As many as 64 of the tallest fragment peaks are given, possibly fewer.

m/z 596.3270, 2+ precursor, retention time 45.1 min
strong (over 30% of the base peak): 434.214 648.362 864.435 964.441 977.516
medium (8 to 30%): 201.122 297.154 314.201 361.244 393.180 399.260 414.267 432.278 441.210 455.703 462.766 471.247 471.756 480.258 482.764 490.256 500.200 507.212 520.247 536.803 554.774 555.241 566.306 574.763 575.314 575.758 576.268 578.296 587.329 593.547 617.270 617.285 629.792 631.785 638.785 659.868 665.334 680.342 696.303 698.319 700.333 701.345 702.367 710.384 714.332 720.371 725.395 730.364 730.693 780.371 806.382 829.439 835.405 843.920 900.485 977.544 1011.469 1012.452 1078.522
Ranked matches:
  TILSESEAITK	0.99
Mass error: +0.0 ppm | Bonds covered: 5 of 10 | Organism: Flavobacterium johnsoniae | Neutral mass: 1190.639 Da | Residues the ladder does not order: T1-I2, S4-E5, S6-E7, I9-K11
Interpreted peaks:
| m/z | ion |
|---|---|
| 361.244 | y3 |
| 414.267 | y4-18 |
| 432.278 | y4 |
| 480.258 | y9-18(2+) |
| 536.803 | y10-18(2+) |
| 587.329 | p-18(2+) |
| 648.362 | y6 |
| 864.435 | y8 |
| 977.516 | y9 |

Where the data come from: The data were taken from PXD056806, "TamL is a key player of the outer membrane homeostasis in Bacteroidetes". The specimen is from Flavobacterium johnsoniae. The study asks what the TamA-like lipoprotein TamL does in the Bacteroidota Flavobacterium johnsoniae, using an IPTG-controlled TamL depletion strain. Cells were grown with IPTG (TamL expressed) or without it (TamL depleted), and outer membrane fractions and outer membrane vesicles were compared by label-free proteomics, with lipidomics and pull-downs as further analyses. Recorded for this sample: medium: CYE medium. Digestion was done with trypsin. The mass spectrometer used for acquisition was timsTOF Pro.